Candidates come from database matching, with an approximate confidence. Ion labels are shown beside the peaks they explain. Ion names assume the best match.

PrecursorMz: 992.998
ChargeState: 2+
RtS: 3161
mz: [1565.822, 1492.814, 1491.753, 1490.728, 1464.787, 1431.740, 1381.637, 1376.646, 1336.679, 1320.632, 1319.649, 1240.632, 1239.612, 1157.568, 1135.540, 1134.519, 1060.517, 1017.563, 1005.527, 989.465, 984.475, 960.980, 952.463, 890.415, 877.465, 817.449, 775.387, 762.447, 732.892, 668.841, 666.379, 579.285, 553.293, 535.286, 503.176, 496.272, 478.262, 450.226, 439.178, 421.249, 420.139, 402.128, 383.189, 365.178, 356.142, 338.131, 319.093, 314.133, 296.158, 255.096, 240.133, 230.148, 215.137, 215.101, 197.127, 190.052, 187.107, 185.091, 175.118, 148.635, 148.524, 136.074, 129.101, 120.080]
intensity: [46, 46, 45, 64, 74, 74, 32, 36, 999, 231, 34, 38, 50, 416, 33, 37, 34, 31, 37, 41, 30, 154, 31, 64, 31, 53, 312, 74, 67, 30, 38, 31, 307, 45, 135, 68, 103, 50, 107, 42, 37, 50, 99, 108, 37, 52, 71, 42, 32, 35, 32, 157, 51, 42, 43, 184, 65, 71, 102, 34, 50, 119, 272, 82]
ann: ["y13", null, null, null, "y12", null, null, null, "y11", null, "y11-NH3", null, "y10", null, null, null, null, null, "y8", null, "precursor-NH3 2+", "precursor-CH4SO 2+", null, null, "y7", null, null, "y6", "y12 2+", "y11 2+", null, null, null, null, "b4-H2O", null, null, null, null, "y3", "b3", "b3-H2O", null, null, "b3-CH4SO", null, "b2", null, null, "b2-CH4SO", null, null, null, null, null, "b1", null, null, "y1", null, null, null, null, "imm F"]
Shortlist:
1. [Acetyl]-M[Oxidation]ETTKPSFQDVLEFVR: highly likely
Theoretical neutral mass: 1983.9612 Da
Share of listed intensity explained: 40%
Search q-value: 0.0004
Measured neutral mass: 1983.981 Da
Order taken from the database: S7-F8, V11-E13, F14-V15

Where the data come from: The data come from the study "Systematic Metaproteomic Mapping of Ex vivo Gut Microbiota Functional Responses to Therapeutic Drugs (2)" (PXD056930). Conditions of this sample: organism: human gut metagenome; material: feces (ex vivo cultured gut microbiota). The peptides come from proteins digested with trypsin. Tandem mass spectra were obtained on Orbitrap Exploris 480 by means of HCD fragmentation.